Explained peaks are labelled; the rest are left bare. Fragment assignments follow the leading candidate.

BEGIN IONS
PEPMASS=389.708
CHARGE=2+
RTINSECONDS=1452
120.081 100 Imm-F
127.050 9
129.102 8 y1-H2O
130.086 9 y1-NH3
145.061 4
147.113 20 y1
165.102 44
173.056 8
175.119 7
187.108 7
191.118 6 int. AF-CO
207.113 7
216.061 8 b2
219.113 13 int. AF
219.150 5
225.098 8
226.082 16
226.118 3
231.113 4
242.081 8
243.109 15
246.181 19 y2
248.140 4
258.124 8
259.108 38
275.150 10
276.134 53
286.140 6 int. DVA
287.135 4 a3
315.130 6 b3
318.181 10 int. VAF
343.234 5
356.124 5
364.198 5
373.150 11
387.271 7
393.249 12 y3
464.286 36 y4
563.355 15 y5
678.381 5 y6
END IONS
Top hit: [+43.0058]-GDVAFVK
Estimated probability: 0.85
Close rivals: something else (prob. 0.15)
Modified residues: carbamylation on the N-terminus
Intensity explained: 49%
Backbone bonds with an ion: 6 of 6
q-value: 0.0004
Precursor neutral mass: 777.401 Da
Order taken from the database: none

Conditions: Origin (species): Homo sapiens. Recorded for this sample: material: cord blood serum; clinical group: HLA-conferred type 1 diabetes risk; time: birth. The peptides result from digestion with trypsin. The fragmentation method was HCD, and the measurements were made on Q Exactive HF.